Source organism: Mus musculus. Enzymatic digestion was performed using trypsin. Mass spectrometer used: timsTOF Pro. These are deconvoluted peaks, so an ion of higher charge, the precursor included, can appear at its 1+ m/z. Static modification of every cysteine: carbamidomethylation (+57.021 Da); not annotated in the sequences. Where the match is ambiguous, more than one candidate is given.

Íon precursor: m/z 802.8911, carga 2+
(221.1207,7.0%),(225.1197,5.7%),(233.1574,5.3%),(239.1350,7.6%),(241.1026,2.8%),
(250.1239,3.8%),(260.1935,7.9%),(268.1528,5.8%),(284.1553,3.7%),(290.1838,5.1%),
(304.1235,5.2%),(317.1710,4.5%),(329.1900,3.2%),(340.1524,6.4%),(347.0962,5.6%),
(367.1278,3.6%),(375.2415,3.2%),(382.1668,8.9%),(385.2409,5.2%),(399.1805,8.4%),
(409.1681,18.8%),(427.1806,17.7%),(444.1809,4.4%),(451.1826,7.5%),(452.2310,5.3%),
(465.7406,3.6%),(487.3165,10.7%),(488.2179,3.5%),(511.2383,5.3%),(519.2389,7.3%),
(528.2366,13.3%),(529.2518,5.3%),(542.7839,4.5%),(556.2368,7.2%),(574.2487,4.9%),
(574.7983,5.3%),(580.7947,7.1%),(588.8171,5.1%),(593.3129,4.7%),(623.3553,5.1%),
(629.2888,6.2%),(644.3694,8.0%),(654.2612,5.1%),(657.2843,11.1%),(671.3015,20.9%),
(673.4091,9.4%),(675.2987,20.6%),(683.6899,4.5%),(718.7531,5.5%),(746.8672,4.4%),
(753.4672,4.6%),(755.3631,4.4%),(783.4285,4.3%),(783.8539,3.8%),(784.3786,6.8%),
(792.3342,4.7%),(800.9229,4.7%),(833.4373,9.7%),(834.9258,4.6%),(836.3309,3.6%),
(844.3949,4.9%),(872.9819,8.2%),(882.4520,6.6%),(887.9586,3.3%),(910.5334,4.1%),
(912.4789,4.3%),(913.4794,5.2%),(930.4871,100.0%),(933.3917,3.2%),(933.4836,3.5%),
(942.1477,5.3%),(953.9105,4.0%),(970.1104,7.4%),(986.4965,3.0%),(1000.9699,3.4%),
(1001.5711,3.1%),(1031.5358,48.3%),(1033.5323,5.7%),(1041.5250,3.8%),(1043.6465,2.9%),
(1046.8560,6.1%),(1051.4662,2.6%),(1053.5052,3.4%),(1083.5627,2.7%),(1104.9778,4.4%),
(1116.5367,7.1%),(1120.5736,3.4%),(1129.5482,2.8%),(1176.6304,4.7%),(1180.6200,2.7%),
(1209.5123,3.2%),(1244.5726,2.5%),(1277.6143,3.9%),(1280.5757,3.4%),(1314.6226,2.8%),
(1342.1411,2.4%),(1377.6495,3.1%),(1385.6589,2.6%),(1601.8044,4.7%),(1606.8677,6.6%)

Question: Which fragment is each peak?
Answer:
930.49 → y7
1031.54 → y8
675.30 → b6
409.17 → b4-H2O
427.18 → b4
657.28 → b6-H2O
487.32 → y4
833.44 → y6
673.41 → y5
260.19 → y2
451.18 → internal DSFT
556.24 → b5-H2O
580.79 → y9-H2O++
784.38 → internal PCWLNL
340.15 → b3
225.12 → b2
574.25 → b5
465.74 → y7++

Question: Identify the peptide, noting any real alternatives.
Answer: [Gln->pyro-Glu]-QLDSFTPCWLNLK
Confidence in the match: very high

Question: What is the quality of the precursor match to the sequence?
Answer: The theoretical value, m/z 802.8925, yields a relative error of -1.8 ppm.

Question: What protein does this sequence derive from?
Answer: Thioredoxin domain-containing protein 16 (Txndc16, Q7TN22), residues 658 to 670.